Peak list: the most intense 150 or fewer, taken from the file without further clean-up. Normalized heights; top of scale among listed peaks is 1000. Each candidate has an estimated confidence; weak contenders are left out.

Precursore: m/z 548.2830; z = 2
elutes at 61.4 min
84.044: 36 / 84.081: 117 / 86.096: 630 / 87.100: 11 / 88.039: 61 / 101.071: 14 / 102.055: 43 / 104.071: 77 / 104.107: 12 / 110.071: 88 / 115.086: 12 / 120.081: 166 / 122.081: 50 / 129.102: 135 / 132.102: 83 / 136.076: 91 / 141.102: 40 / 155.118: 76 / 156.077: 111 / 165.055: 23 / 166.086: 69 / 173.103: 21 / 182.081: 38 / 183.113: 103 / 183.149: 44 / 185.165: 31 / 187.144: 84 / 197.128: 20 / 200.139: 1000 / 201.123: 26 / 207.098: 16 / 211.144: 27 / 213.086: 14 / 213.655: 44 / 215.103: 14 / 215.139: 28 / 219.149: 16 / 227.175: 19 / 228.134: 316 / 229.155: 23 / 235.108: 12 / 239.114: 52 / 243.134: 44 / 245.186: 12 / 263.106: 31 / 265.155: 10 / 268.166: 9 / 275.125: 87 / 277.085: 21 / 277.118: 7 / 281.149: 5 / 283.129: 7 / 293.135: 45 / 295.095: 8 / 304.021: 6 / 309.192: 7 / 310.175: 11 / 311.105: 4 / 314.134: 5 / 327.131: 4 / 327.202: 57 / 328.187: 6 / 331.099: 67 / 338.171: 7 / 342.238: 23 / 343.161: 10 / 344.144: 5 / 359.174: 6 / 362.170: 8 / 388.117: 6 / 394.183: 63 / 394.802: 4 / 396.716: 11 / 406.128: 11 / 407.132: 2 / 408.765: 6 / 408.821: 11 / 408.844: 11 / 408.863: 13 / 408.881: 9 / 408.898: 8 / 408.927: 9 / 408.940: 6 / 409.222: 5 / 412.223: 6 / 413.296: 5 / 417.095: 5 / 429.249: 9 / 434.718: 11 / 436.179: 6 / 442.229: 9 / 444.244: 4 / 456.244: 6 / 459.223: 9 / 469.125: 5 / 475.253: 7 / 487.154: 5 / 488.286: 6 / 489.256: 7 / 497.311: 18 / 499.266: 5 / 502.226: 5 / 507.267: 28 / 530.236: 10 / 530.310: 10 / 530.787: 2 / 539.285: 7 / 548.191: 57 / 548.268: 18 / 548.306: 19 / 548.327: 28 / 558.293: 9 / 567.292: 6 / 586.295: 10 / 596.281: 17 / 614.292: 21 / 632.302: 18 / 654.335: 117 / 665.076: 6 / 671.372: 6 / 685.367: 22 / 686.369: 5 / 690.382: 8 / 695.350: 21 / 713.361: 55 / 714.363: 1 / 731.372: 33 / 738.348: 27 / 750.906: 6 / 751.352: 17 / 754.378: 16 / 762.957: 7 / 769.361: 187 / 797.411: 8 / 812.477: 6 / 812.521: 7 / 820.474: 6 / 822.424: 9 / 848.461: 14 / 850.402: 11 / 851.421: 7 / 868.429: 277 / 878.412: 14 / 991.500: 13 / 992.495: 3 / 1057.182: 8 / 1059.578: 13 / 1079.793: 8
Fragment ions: 86.096: imm L/I, 87.100: imm L/I 13C, 88.039: imm D, 110.071: imm H, 120.081: imm F, 156.077: y1, 187.144: internal-LT-CO, 197.128: internal-LT-H2O, 200.139: a2, 215.103: internal-VD, 215.139: internal-LT, 228.134: b2, 239.114: internal-TH, 275.125: y2-H2O, 293.135: y2, 309.192: b3-H2O, 310.175: b3-NH3, 327.202: b3, 328.187: internal-IVD, 362.170: internal-VDF, 394.183: y3, 434.718: y7²⁺, 442.229: b4, 475.253: internal-IVDF, 489.256: y4-H2O, 499.266: internal-FLTH, 507.267: y4, 654.335: y5, 751.352: y6-H2O, 769.361: y6, 868.429: y7
Match: NIVDFLTHH
Posterior probability: 99%
Other contenders: none
Modifications: none
Monoisotopic mass: 1094.5509 Da
Explained intensity: 60%
Bond coverage: 7 of 8
Taxon: Homo sapiens
Residues the ladder does not order: N1-I2

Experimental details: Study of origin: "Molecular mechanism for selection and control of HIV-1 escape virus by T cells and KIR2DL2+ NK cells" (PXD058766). Organisms in this study: Homo sapiens and Human immunodeficiency virus 1. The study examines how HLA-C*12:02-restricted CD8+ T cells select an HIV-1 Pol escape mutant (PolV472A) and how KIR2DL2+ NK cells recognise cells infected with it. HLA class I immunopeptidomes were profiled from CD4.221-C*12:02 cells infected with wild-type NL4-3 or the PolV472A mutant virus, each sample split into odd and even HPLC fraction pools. Experimental condition: strain: CD4.221-C*12:02; material: B lymphoblastoid cells; treatment: HIV-1 NL4-3 PolV472A infection; genotype: virus Pol V472A mutant; time: 3 days post infection; extract: HLA class I peptides (W6/32 immunoprecipitation); fraction: odd fraction pool. The peptides went into the measurement without being digested by a protease. Recorded on Q Exactive HF.